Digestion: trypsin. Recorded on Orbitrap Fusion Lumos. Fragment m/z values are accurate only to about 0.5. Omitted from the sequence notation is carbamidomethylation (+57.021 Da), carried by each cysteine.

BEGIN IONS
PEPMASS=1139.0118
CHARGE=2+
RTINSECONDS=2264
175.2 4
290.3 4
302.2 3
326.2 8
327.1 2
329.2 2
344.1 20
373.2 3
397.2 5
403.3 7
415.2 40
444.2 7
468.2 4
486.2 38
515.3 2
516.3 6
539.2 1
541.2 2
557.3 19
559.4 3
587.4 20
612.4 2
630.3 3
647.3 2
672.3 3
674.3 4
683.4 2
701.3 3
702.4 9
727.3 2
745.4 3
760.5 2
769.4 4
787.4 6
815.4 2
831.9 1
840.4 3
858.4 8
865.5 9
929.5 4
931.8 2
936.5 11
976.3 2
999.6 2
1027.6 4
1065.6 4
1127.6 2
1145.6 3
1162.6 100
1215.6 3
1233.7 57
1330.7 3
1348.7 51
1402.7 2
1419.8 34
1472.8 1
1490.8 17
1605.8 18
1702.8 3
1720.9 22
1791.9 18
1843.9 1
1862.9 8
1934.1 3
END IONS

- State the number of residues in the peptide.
  The peptide has 22 residues.

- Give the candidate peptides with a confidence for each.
  (ac)-ATEAAADDAADAPEAYDALLDR - 99%

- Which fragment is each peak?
  175.2 [y1], 290.3 [y2], 326.2 [b3-H2O], 344.1 [b3], 397.2 [b4-H2O], 403.3 [y3], 415.2 [b4], 468.2 [b5-H2O], 486.2 [b5], 516.3 [y4], 557.3 [b6], 587.4 [y5], 672.3 [b7], 701.3 [y13-H2O++], 702.4 [y6], 769.4 [b8-H2O], 787.4 [b8], 840.4 [b9-H2O], 858.4 [b9], 865.5 [y7], 929.5 [b10], 936.5 [y8], 1065.6 [y9], 1145.6 [y10-NH3], 1162.6 [y10], 1215.6 [y11-H2O], 1233.7 [y11], 1330.7 [y12-H2O], 1348.7 [y12], 1402.7 [y13-NH3], 1419.8 [y13], 1472.8 [y14-H2O], 1490.8 [y14], 1605.8 [y15], 1702.8 [y16-H2O], 1720.9 [y16], 1791.9 [y17], 1862.9 [y18], 1934.1 [y19]

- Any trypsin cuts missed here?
  None were missed.

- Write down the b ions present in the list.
  b3, b4, b5, b6, b7, b8, b9 and b10.